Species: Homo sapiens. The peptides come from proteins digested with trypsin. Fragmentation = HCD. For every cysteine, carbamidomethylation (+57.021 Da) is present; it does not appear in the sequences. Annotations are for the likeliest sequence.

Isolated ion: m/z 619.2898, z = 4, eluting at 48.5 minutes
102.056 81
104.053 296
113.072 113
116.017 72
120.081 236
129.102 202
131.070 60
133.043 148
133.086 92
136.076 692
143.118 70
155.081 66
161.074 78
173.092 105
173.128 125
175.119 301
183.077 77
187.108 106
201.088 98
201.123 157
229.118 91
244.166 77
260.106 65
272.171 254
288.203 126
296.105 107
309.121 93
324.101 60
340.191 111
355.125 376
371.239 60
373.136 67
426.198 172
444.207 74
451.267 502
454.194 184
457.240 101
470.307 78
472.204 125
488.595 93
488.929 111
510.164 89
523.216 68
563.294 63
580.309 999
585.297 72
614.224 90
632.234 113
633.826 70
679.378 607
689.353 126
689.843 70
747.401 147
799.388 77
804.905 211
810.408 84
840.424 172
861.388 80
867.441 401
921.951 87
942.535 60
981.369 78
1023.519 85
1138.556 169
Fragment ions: 175.119 (y1 +R), 288.203 (y2 +L), 451.267 (y3 +Y), 580.309 (y4 +E), 679.378 (y5 +V), 340.191 (y5^2+), 867.441 (y7 +GM), 1023.519 (y9 +GV), 1138.556 (y10 +D), 633.826 (y11^2+ +K), 804.905 (y14^2+ +DVQ), 840.424 (y15^2+ +A), 921.951 (y16^2+ +Y), 201.088 (b2 +EA), 373.136 (b4 +GD), 472.204 (b5 +V), 632.234 (b6 +C), 981.369 (b9 +YAD), 183.077 (b2-H2O), 355.125 (b4-H2O), 454.194 (b5-H2O), 614.224 (b6-H2O), 102.056 (a1), 173.092 (a2), 444.207 (a5), 201.123 (internal VE-CO), 229.118 (internal VE), 260.106 (internal VC), 296.105 (internal CY-CO), 324.101 (internal CY), 510.164 (internal CYAD), 104.053 (Imm-M), 133.043 (Imm-C(cam)), 136.076 (Imm-Y)
Proposed peptide: EAGDVCYADVQKDGVGMVEYLR - secure
PTMs: only the fixed ones; Chemical formula: C105H164N28O37S2; Calculated monoisotopic mass: 2473.1254 Da; Explained intensity: 69%; Protein match: Serine/arginine-rich splicing factor 9 (SRSF9, Q13242); Neutral mass: 2473.130 Da; Stretches of unproven order: E1-A2, G3-D4, V10-Q11, G14-V15, G16-M17